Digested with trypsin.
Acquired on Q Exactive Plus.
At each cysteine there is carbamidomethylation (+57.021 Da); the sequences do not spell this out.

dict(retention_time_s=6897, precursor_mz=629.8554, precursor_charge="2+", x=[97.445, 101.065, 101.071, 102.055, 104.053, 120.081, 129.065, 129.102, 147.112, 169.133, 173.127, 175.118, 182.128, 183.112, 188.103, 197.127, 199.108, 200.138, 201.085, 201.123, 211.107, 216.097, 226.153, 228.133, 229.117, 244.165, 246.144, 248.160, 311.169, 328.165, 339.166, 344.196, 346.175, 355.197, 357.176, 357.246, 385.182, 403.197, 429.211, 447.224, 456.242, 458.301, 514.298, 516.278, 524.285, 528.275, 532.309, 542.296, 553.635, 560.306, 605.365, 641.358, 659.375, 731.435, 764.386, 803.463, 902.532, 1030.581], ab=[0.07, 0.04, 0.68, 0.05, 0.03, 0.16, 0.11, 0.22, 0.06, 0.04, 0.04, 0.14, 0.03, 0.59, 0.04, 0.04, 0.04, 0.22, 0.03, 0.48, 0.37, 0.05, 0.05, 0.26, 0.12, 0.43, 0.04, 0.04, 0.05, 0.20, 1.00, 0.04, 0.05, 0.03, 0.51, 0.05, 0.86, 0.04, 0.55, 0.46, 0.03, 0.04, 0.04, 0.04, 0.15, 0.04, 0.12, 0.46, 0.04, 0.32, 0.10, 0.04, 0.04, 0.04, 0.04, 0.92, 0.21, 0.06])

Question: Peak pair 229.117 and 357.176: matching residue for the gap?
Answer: The spacing comes out at 128.059. That corresponds to glutamine (Q), residue mass 128.059.

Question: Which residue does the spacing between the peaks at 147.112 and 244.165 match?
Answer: The spacing of 97.053 matches proline (P), whose residue mass is 97.053.

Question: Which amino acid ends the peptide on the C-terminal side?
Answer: Lysine, K.

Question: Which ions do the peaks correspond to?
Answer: 147.112 is y1, 244.165 is y2, 357.246 is y3, 458.301 is y4, 605.365 is y5, 803.463 is y7, 902.532 is y8, 1030.581 is y9, 229.117 is b2, 357.176 is b3, 456.242 is b4, 129.102 is y1-H2O, 226.153 is y2-H2O, 211.107 is b2-H2O, 339.166 is b3-H2O, 102.055 is a1, 201.123 is a2, 169.133 is int. VP-CO, 197.127 is int. VP, 199.108 is int. PT, 200.138 is int. VQ-CO, 228.133 is int. VQ, 328.165 is int. PTF-H2O, 346.175 is int. PTF, 447.224 is int. PTFT, 560.306 is int. PTFTI, 101.071 is imm. Q, 120.081 is imm. F

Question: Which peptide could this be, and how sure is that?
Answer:
1. EVQVPTFTIPK [99%]

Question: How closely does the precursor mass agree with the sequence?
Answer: Using the theoretical m/z of 629.8557, one obtains an error of -0.5 ppm.

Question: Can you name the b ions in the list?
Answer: b2, b3 and b4.

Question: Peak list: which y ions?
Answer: y1, y2, y3, y4, y5, y7, y8 and y9.